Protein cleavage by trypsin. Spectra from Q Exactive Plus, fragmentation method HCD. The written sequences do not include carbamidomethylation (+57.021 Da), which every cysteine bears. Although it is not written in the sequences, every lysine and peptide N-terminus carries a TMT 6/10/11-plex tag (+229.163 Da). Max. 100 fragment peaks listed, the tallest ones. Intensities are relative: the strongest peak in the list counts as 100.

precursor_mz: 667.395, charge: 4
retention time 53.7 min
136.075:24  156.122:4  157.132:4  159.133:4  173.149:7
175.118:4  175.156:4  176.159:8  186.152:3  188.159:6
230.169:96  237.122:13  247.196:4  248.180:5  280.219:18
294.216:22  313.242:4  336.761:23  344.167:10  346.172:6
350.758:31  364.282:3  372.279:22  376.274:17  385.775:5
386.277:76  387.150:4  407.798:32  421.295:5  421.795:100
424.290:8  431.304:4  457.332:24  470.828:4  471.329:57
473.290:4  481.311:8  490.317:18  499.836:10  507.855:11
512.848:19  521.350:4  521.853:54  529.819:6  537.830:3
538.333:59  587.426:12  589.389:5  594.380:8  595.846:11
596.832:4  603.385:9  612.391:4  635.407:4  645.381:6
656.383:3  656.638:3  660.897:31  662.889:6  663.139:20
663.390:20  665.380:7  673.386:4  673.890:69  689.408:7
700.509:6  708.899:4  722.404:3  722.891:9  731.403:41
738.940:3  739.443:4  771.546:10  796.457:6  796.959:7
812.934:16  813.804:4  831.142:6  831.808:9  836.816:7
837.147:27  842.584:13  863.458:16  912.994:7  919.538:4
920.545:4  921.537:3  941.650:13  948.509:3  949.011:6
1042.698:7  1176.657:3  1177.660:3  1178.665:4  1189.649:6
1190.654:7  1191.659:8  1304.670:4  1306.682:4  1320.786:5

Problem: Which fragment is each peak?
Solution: 421.795 b4++; 230.169 whole tag; 386.277 b3++; 673.890 y8++; 538.333 y5++; 471.329 b5++; 521.853 b6++; 731.403 y9++; 660.897 b8++; 350.758 b2++; 136.075 imm Y; 294.216 b1++; 663.390 precursor-NH3++++ M+1; 663.139 precursor-NH3++++; 512.848 b6-H2O++; 490.317 y2; 376.274 y1; 812.934 y10++; 863.458 y11++; 941.650 b5; 842.584 b4; 587.426 b1; 595.846 y6++; 771.546 b3; 603.385 b7++; 722.891 y9-NH3++; 424.290 y3++; 481.311 y4++; 594.380 b7-H2O++; 1042.698 b6; 689.408 b9++; 796.959 b11++ M+1; 912.994 y12++; 665.380 y8-NH3++; 662.889 precursor-H2O++++; 796.457 b11++; 700.509 b2; 529.819 y5-NH3++; 645.381 y7++; 949.011 y13++ M+1; 1320.786 b8; 473.290 y2-NH3; 739.443 b10++ M+1; 387.150 internal N[Deamidated]GVD; 722.404 y9-H2O++; 948.509 y13++; 738.940 b10++

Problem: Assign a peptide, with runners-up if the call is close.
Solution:
1. KLAAVTYN[Deamidated]GVDNNKNK (99%)

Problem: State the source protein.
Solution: Septin-7 (Septin7, O55131), residues 312 to 327.

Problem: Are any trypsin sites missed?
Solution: 2 in total, after K1 and K14.